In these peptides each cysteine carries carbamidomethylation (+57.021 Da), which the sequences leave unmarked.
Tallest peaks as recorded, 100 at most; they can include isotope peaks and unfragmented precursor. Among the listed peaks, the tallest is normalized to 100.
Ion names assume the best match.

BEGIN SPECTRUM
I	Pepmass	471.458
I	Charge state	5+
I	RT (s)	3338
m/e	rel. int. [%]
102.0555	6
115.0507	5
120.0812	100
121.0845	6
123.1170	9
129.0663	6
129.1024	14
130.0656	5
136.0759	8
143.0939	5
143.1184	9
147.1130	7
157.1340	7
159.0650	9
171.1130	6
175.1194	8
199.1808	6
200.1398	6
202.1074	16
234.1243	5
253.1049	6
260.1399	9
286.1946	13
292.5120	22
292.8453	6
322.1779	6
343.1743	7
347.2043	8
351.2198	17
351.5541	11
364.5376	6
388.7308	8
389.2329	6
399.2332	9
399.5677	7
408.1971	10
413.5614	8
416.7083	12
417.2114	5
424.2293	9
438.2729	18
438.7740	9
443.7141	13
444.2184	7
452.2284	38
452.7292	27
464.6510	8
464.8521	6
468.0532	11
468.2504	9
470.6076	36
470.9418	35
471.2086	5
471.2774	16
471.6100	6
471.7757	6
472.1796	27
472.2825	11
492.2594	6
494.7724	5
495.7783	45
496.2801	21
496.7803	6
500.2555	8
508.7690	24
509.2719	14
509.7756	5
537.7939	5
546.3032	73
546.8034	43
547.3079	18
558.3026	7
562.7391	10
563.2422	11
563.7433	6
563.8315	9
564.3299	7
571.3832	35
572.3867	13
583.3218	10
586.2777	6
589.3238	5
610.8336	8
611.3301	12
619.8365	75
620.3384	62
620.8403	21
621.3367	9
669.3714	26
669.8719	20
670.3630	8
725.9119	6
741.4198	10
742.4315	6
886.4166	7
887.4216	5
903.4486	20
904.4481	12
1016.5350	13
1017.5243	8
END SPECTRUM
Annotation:
y1 +R	175.1194
y4 +PGY	492.2594
y6²⁺ +KR	388.7308
y7³⁺ +V	292.5120
y8²⁺ +D	495.7783
y9²⁺ +T	546.3032
y9³⁺	364.5376
y10²⁺ +F	619.8365
y10³⁺	413.5614
y11²⁺ +V	669.3714
y12²⁺ +I	725.9119
b4	424.2293
b6²⁺ +FN	343.1743
b7²⁺ +F	416.7083
b8 +A	903.4486
b8²⁺	452.2284
b9 +I	1016.5350
b9²⁺	508.7690
b10²⁺ +V	558.3026
y9-NH3²⁺	537.7939
y10-H2O²⁺	610.8336
y10-NH3²⁺	611.3301
b7-NH3²⁺	408.1971
b8-NH3	886.4166
b8-NH3²⁺	443.7141
b9-NH3²⁺	500.2555
precursor-NH3⁵⁺	468.0532
F immonium	120.0812
Y immonium	136.0759
F immonium 13C	121.0845
y7³⁺ 13C	292.8453
y6²⁺ 13C	389.2329
b7²⁺ 13C	417.2114
b8-NH3²⁺ 13C	444.2184
b8²⁺ 13C	452.7292
precursor-NH3⁵⁺ 13C	468.2504
y8²⁺ 13C	496.2801
y8²⁺ 13C2	496.7803
b9²⁺ 13C	509.2719
b9²⁺ 13C2	509.7756
y9²⁺ 13C	546.8034
y9²⁺ 13C2	547.3079
y10²⁺ 13C	620.3384
y10²⁺ 13C2	620.8403
y10²⁺ 13C3	621.3367
y11²⁺ 13C	669.8719
b8-NH3 13C	887.4216
b8 13C	904.4481
Top hit: KGTHFNFAIVFTDVKRPGYR
Reliability: 0.99
Other contenders: nothing close
Mods: none
Theoretical neutral mass: 2352.2491 Da
Cleavages seen: 12 of 19
Protein match: Histone deacetylase complex subunit SAP18 (SAP18, O00422)
Protein positions: 83-102
Protein's organism: Homo sapiens
Measured neutral mass: 2352.254 Da

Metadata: The biological material was derived from Homo sapiens. Experimental condition: extract: K-GG peptide immunoprecipitation; treatment: none. The proteins had been digested by trypsin. Acquired with HCD fragmentation.